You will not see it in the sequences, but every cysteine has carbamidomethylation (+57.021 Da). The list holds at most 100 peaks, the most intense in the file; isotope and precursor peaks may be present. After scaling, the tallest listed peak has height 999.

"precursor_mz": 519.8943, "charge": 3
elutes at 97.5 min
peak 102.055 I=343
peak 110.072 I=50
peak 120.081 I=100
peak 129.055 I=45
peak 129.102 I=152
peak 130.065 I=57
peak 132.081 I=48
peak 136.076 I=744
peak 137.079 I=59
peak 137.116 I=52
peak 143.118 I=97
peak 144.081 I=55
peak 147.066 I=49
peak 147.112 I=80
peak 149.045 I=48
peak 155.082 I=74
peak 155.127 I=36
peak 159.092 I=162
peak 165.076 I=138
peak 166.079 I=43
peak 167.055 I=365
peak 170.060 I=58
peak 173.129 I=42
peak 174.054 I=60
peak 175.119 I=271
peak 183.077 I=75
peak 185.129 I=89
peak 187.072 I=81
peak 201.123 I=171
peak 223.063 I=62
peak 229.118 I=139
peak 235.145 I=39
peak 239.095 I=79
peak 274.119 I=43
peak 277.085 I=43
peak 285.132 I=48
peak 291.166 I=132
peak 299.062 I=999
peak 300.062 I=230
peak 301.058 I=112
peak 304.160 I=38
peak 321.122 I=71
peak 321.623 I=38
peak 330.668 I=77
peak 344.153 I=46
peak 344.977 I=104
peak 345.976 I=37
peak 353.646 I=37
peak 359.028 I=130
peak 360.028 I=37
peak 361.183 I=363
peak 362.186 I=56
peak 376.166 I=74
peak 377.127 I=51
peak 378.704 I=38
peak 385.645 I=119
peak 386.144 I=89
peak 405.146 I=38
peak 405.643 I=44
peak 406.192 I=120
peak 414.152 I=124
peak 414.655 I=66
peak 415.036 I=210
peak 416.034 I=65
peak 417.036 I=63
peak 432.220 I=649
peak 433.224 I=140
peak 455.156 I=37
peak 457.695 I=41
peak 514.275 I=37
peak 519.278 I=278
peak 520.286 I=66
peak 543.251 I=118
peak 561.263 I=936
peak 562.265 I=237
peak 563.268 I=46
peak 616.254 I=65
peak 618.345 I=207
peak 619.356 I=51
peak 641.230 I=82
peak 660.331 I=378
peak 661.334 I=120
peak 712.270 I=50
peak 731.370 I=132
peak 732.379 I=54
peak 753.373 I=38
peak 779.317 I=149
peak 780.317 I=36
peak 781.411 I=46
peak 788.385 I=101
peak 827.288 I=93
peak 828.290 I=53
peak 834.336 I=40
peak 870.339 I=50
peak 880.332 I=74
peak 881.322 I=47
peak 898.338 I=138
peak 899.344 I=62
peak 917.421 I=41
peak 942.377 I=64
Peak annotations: 102.06 imm E, 136.08 imm Y, 137.08 imm Y iso1, 159.09 imm W, 175.12 y1, 187.07 EG internal, 201.12 VE-CO internal, 229.12 VE internal, 274.12 b2, 277.09 M[Oxidation]E internal, 304.16 y2, 330.67 y6 2+, 344.15 y3-NH3, 361.18 y3, 362.19 y3 iso1, 405.15 M[Oxidation]EGA internal, 432.22 y4, 433.22 y4 iso1, 455.16 SGYM[Oxidation] internal, 543.25 y5-H2O, 561.26 y5, 562.27 y5 iso1, 563.27 y5 iso2, 660.33 y6, 661.33 y6 iso1, 731.37 y7, 732.38 y7 iso1, 788.39 y8, 834.34 b8-CH4SO, 870.34 a8, 880.33 b8-H2O, 898.34 b8, 899.34 b8 iso1
Best candidate: WSGYM[Oxidation]EGAVEAGER
Conf.: confident
Mods: oxidation on M5 | Chemical formula: C66H96N18O24S | Calculated monoisotopic mass: 1556.6566 Da | Matched intensity: 48% | Bonds covered: 9 of 13

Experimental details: Organism of origin: Homo sapiens. Sample details: material: prostate tissue (FFPE); method: Super-SILAC spike-in, Q Exactive; extract: whole cell protein extract, FASP, SAX fractionated. MS/MS fragmentation: HCD.